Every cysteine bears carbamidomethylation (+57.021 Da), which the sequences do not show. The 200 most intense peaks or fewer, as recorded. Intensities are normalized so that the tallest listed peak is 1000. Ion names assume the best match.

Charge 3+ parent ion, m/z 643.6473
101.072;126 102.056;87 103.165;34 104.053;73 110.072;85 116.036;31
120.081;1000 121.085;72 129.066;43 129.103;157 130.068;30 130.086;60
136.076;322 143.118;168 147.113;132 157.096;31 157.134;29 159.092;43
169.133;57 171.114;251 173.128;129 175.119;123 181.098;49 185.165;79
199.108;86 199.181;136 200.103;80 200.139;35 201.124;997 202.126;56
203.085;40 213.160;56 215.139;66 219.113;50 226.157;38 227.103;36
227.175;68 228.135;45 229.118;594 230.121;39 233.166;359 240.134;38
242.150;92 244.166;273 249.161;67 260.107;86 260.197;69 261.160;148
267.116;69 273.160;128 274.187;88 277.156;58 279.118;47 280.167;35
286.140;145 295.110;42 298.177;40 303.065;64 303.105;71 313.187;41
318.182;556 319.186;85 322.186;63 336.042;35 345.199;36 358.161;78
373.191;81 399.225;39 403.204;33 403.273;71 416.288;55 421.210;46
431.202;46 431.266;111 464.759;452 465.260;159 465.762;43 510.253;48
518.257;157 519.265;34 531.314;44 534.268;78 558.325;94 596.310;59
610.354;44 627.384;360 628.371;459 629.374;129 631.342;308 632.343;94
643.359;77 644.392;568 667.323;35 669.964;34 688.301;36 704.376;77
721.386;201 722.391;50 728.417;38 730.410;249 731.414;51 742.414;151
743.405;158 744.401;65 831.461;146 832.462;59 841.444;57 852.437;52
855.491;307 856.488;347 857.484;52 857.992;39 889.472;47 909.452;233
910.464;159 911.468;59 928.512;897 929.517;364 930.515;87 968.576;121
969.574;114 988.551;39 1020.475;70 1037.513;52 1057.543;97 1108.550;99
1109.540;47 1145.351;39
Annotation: 147.113 y1 +K, 244.166 y2 +P, 558.325 y5 +SNL, 721.386 y6 +Y, 852.437 y7 +M, 909.452 y8 +G, 1037.513 y9 +Q, 1108.550 y10 +A, 286.140 b3 +GDL, 1020.475 b10, 129.103 y1-H2O, 130.086 y1-NH3, 226.157 y2-H2O, 510.253 y9-H2O²⁺, 101.072 immonium Q, 104.053 immonium M, 136.076 immonium Y, 722.391 y6 isotope
Candidates, best first:
#1 GDLYMAGLAQGMYSNLPK | probable
Error: +1.5 ppm
Bonds covered: 9 of 17
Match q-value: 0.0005
Another precursor seems to contribute: GLFIIDPNGVIK, 2+, precursor 643.38. Ions: 171.114 b2, 260.197 y2, 318.182 b3, 416.288 y4, 431.266 b4, 627.384 y6, 742.414 y7, 855.491 y8, 968.576 y9

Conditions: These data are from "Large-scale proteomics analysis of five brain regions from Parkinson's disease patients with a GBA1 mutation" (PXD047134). Taxon: Homo sapiens. The sample: material: brain tissue; clinical group: idiopathic Parkinson's disease. Proteins were proteolysed with trypsin. Note that the data were acquired on Q Exactive HF with HCD fragmentation.